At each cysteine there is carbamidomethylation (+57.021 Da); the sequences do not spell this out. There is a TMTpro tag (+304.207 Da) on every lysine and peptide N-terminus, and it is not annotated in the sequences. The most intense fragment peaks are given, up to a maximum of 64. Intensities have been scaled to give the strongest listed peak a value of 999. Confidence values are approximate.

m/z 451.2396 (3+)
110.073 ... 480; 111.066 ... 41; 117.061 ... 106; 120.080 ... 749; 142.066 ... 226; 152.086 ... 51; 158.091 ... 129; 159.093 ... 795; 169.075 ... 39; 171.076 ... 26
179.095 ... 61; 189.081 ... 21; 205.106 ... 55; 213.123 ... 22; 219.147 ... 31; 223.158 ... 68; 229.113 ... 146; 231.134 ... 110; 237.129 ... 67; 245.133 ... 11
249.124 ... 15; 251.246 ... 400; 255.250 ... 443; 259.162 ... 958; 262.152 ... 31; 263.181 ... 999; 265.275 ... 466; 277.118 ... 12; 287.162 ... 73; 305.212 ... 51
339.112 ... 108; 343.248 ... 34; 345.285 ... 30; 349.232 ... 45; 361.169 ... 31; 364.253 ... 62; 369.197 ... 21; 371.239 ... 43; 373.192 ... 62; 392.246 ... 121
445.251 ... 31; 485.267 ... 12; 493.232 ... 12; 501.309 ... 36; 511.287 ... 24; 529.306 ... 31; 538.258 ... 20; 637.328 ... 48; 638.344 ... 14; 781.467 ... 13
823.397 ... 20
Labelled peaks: y2+ +SR = 262.152 | y4+ +FE = 538.258 | y5+ +V = 637.328 | y6+ +W = 823.397 | b1+ +S = 392.246 | b2+ +H = 529.306 | y1-NH3+ = 158.091 | b2-H2O+ = 511.287 | a1+ = 364.253 | a2+ = 501.309 | Imm-H = 110.073 | Imm-F = 120.080 | Imm-W = 159.093 | cleaved tag = 305.212
Leading candidate: SHWVFESR
Conf.: strong, 95%
Calculated mass: 1350.7005 Da
Backbone bonds with an ion: 5 of 7
Order not fixed by the main ion series: F5-E6, S7-R8

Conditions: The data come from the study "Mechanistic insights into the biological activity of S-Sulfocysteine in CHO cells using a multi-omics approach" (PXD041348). Sampled organism(s): Cricetulus griseus. Sample conditions: run type: fraction series; strain: CHO-K1 GS; material: cells; extract: tryptic peptides, high pH reversed-phase fraction; fraction: fraction 3. For digestion, trypsin was used. The experiment used timsTOF Pro as its mass spectrometer.